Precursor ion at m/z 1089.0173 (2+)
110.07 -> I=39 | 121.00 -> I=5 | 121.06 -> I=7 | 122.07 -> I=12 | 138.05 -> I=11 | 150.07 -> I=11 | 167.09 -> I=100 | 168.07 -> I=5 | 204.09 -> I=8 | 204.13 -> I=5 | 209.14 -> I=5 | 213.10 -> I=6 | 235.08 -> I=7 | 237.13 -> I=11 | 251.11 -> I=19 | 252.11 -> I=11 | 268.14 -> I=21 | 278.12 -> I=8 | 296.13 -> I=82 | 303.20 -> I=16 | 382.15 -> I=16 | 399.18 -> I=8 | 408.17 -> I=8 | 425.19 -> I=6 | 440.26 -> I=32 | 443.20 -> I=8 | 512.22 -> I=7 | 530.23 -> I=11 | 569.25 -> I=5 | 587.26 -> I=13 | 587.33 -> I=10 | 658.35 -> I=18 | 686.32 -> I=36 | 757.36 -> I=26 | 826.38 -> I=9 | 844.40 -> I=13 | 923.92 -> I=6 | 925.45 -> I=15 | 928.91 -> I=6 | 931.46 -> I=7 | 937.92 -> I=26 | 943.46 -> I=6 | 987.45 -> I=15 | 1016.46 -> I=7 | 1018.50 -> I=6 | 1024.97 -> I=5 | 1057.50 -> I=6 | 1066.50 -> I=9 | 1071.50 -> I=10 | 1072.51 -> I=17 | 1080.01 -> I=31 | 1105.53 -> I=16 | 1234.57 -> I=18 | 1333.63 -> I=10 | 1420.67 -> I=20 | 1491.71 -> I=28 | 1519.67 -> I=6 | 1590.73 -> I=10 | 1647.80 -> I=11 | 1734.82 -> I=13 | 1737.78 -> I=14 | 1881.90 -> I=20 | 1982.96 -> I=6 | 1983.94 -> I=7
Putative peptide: H(cam)TFSGVASVESSSGEAFHVGK
ID confidence: about even, 45%
Not ruled out: (cam)-HTFSGVASVESSSGEAFHVGK - about even, 40%
These differ only in where the modification sits.
Labelled peaks (top candidate):
H immonium: 110.07
a1: 167.09
y2: 204.13
HV-CO internal: 209.14
HV internal: 237.13
a2: 268.14
b2-H2O: 278.12
b2: 296.13
y3: 303.20
b3-H2O: 425.19
y4: 440.26
b3: 443.20
b4-H2O: 512.22
b4: 530.23
b5-H2O: 569.25
b5: 587.26
y5: 587.33
b6: 686.32
b7: 757.36
b8-H2O: 826.38
b9-H2O: 925.45
b18-H2O²⁺: 928.91
y9: 931.46
b18²⁺: 937.92
b9: 943.46
b19²⁺: 987.45
y10: 1018.50
b10: 1072.51
prec-H2O²⁺: 1080.01
y11: 1105.53
y12: 1234.57
y13: 1333.63
y14: 1420.67
y15: 1491.71
b15: 1519.67
y17: 1647.80
y18: 1734.82
b17: 1737.78
y19: 1881.90
y20: 1982.96

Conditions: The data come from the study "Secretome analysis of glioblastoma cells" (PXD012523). Derived from Homo sapiens. Sample conditions: strain: LN308 glioblastoma cell line; material: conditioned medium (secretome); medium: serum-free DMEM; extract: ethanol-precipitated proteins, tryptic digest. Digestion was done with trypsin. Spectra were acquired by HCD fragmentation; the instrument was Q Exactive.